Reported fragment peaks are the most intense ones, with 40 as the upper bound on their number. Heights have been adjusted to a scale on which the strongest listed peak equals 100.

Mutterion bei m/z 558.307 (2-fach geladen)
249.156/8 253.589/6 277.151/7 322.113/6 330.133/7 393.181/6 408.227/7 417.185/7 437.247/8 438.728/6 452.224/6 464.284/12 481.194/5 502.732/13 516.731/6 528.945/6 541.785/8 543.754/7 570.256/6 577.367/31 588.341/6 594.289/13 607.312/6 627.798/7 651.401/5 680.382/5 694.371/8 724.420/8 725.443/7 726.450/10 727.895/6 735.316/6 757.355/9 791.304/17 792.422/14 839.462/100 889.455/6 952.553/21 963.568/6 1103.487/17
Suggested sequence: YLDFIFAVK
Estimated probability: 0.98
Modified residues: none | Calculated mass: 1114.6063 Da | Matched intensity: 42% | Bond coverage: 4 of 8 | Protein: Lysosome-associated membrane glycoprotein 2 (Lamp2, P17047) | Precursor neutral mass: 1114.599 Da
Peak labels: [(249.156, "a(2)"), (277.151, "b(2)"), (408.227, "internal FIF"), (464.284, "y(4)"), (577.367, "y(5)"), (839.462, "y(7)"), (952.553, "y(8)")]

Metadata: The sample material stems from Mus musculus. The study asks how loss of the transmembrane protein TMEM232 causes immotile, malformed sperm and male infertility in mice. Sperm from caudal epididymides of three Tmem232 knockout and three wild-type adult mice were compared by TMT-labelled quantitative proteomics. Digestion of the proteins employed trypsin. Which instrument? timsTOF Pro. The peak lists were processed by MaxQuant, which moves fragments of known charge to their 1+ m/z.